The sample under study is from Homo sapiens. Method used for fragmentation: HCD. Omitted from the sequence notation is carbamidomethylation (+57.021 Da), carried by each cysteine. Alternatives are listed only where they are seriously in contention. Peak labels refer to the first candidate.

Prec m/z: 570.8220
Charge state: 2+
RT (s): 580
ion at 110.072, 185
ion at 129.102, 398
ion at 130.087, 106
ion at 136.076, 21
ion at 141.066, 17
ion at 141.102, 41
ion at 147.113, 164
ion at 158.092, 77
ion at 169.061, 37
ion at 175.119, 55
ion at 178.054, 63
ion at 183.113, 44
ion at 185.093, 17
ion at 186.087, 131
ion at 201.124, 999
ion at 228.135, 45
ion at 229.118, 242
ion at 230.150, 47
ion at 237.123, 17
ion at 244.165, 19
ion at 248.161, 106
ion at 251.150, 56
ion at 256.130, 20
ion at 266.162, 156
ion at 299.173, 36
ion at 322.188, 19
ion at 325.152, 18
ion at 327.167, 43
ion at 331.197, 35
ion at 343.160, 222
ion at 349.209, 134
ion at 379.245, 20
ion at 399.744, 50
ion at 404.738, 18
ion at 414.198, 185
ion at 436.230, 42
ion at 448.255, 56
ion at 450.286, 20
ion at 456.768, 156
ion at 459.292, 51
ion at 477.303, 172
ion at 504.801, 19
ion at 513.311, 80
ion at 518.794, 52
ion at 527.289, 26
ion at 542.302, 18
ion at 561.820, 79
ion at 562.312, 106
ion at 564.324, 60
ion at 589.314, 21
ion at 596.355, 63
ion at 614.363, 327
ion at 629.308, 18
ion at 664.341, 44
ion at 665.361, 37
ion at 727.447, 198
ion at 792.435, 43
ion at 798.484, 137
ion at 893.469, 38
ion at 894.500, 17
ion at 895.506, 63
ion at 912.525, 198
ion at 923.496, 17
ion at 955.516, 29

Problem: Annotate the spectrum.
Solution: 201.124 a2+; 129.102 y1-H2O+; 614.363 y5+; 229.118 b2+; 343.160 b3+; 727.447 y6+; 912.525 y8+; 110.072 imm. H; 414.198 b4+; 477.303 y4+; 147.113 y1+; 456.768 y8++; 266.162 int(HK); 798.484 y7+; 349.209 y3+; 186.087 int(NA); 130.087 y1-NH3+; 562.312 precursor-NH3++; 248.161 y2+; 513.311 y9++; 561.820 precursor-H2O++; 158.092 int(NA-CO); 895.506 y8-NH3+; 596.355 y5-H2O+; 448.255 y8-NH3++; 251.150 int(LH); 459.292 y4-H2O+; 399.744 y7++; 230.150 y2-H2O+; 228.135 int(LN); 664.341 b6+; 792.435 b7+; 436.230 int(NALH); 299.173 y5-NH3++; 331.197 y3-H2O+; 527.289 b5+; 379.245 int(LHK); 450.286 int(ALHK); 504.801 y9-NH3++; 322.188 int(ALH); 325.152 b3-H2O+

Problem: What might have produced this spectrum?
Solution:
* DLNALHKTTK (prob. 99%)